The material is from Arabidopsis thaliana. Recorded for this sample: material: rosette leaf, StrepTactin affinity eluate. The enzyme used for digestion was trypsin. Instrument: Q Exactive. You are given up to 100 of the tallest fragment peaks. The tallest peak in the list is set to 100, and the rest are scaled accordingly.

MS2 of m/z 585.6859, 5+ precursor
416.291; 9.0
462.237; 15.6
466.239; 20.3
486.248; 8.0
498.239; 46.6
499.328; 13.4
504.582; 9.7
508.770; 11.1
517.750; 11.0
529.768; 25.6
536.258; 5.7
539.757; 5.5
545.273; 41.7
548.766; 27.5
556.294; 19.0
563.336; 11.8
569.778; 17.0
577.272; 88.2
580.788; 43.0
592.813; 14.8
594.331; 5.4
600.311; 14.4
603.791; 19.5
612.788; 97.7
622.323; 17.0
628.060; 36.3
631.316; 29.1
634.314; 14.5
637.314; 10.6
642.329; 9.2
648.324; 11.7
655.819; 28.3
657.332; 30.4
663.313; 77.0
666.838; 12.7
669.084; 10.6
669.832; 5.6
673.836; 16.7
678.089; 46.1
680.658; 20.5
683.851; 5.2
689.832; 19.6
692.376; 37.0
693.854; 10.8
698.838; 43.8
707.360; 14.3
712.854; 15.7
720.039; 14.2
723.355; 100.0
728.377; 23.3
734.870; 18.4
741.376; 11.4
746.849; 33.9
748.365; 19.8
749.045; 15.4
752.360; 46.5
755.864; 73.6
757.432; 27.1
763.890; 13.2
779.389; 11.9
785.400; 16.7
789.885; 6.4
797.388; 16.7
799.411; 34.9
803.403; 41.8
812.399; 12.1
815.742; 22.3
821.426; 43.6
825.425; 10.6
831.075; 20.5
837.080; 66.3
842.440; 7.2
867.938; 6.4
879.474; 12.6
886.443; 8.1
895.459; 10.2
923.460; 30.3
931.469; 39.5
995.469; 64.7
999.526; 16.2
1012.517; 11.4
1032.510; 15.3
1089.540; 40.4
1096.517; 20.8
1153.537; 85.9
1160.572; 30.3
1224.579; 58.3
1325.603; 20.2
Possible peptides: {"SQAETGEIKGHYLNATAGTC(pam)EEM(ox)IKR": 0.45, "SQAETGEIKGHYLNATAGTC(pam)EEM(ox)LKR": 0.45}
The I/L forms fit the peaks equally well.
Assignments under the best match: {"y3": 416.291, "y4": 563.336, "y5": 692.376, "y6": 821.426, "y7": 995.469, "y7²⁺": 498.239, "y8": 1096.517, "y8²⁺": 548.766, "y9": 1153.537, "y9²⁺": 577.272, "y10": 1224.579, "y10²⁺": 612.788, "y11": 1325.603, "y11²⁺": 663.313, "y12²⁺": 698.838, "y13²⁺": 755.864, "y14²⁺": 812.399, "y19³⁺": 741.376, "y21³⁺": 803.403, "y22³⁺": 837.080, "b11²⁺": 569.778, "b17²⁺": 886.443, "y7-CH4SO": 931.469, "y7-CH4SO²⁺": 466.239, "y8-H2O²⁺": 539.757, "y9-CH4SO": 1089.540, "y9-CH4SO²⁺": 545.273, "y10-CH4SO": 1160.572, "y10-H2O²⁺": 603.791, "y11-CH4SO²⁺": 631.316, "y12-CH4SO²⁺": 666.838, "y12-H2O²⁺": 689.832, "y13-H2O²⁺": 746.849, "int(YLNA)": 462.237, "int(KGHY)": 486.248}